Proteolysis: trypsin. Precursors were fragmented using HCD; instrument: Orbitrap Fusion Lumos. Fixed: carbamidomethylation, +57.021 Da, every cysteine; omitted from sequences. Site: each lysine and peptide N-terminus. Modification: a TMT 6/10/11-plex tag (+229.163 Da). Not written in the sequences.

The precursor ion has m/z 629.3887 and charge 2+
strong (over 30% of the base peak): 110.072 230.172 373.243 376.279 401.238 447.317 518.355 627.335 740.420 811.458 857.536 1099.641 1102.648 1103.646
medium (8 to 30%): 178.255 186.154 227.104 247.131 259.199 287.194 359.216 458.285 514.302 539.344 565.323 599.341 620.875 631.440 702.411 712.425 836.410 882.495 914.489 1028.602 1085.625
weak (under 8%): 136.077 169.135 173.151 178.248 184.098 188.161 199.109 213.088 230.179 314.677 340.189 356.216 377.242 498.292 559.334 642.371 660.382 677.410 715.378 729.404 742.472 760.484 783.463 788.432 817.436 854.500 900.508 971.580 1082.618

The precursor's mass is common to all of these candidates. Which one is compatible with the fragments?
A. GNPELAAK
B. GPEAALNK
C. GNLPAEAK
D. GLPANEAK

Option: A; peptide: GNPELAAK. The number of matched b and y ions is 14 for A, 5 for B, 8 for C and 6 for D.

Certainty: 0.99
Identified fragments: intact tag at 230.172, b2 at 401.238, y6 at 857.536, b4 at 627.335, y1 at 376.279, a2 at 373.243, y3 at 518.355, b5 at 740.420, b6 at 811.458, y2 at 447.317, y4 at 631.440, b1 at 287.194, a4 at 599.341, b7 at 882.495, a5 at 712.425, int(PE) at 227.104, precursor-NH3^2+ at 620.875, a1 at 259.199, y5 at 760.484, int(PEL) at 340.189, y7 at 971.580, int(PE-CO) at 199.109, b3 at 498.292, a6 at 783.463, a7 at 854.500, y5-H2O at 742.472